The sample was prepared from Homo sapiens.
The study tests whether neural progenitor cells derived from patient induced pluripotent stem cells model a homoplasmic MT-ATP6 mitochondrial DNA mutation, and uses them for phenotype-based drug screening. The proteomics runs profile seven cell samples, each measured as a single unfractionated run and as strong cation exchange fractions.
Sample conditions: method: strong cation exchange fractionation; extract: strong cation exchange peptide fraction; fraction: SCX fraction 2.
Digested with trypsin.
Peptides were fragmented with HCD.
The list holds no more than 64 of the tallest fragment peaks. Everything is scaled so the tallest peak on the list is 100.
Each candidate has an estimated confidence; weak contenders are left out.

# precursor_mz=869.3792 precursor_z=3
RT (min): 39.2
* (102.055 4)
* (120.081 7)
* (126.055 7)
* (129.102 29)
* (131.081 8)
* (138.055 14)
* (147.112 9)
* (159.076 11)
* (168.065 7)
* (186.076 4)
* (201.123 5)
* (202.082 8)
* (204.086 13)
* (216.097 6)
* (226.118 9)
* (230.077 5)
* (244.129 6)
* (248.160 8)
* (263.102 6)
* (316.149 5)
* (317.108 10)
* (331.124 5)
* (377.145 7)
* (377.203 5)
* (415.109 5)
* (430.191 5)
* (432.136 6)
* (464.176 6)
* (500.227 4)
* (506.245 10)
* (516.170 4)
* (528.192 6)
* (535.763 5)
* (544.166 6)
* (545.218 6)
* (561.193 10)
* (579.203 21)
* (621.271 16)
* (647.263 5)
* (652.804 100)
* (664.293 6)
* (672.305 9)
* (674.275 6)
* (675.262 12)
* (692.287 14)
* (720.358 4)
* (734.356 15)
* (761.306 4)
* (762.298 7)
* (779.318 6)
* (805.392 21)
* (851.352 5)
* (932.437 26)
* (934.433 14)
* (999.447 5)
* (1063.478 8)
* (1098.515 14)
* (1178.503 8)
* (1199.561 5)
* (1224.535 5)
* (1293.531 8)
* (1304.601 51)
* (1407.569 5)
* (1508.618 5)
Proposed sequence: ASN[Deamidated]GNARPETVTNDDEEALDEETK
Certainty: 95%
Modified residues: deamidation on N3 | Theoretical neutral mass: 2605.1263 Da | Mass error: -4.1 ppm | Matched intensity: 36% | Bond coverage: 17 of 23 | Protein match: RNA-binding protein 25 (RBM25, P49756) | Stretches of unproven order: A1-S2, N3-G4, N5-R7, P8-T10
Assignments:
mz,ion
102.055,imm. E
129.102,y1-H2O
131.081,a2
147.112,y1
159.076,b2
248.160,y2
331.124,b4
377.203,y3
430.191,int(VTND)
500.227,b10^2
506.245,y4
621.271,y5
647.263,y11^2
672.305,b7
734.356,y6
805.392,y7
934.433,y8
999.447,b10
1063.478,y9
1098.515,b11
1178.503,y10
1199.561,b12
1224.535,y22^2
1293.531,y11
1407.569,y12
1508.618,y13